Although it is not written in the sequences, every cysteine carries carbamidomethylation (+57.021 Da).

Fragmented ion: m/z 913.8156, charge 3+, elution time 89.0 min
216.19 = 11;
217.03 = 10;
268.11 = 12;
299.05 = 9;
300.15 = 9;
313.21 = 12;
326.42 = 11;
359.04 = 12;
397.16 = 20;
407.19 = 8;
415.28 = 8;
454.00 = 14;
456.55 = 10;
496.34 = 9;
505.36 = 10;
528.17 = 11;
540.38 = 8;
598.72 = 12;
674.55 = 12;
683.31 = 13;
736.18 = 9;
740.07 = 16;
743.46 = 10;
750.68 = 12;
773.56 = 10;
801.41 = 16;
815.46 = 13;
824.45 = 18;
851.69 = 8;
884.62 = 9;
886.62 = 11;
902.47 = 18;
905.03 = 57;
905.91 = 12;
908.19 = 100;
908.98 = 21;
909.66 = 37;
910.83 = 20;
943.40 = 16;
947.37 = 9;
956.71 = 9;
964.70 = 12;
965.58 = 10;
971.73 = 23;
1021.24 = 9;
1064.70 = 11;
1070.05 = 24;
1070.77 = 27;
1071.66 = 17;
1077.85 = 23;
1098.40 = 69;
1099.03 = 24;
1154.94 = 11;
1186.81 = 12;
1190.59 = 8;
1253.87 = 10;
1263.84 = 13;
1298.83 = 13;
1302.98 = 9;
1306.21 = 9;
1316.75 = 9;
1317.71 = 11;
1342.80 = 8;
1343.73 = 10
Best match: QSSEIGPLLAAAGEVIGQANQSKDVTR 0.90
Molecular formula: C115H195N35O42 | Mass error: +1.9 ppm | Bonds covered: 10 of 26 | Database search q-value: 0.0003 | Order taken from the database: S3-E4, L9-A12, G13-V15, I16-A19, N20-R27
Fragment matches:
1098.40,y22²⁺
1070.05,y21²⁺
801.41,y15²⁺
815.46,y7-H2O
964.70,y19²⁺
1154.94,y23²⁺
528.17,b5-NH3
216.19,b2
1021.24,y20²⁺
1316.75,y12
947.37,y8
1306.21,y26²⁺

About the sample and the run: Sample source (organism): Methylorubrum extorquens PA1. Sample details: strain: PA1; material: bacterial cells; setting: in planta (Arabidopsis thaliana phyllosphere). Cleavage enzyme: trypsin. Instrument and fragmentation method: Orbitrap Fusion, HCD. MS2 resolution: low (0.5 m/z tolerance).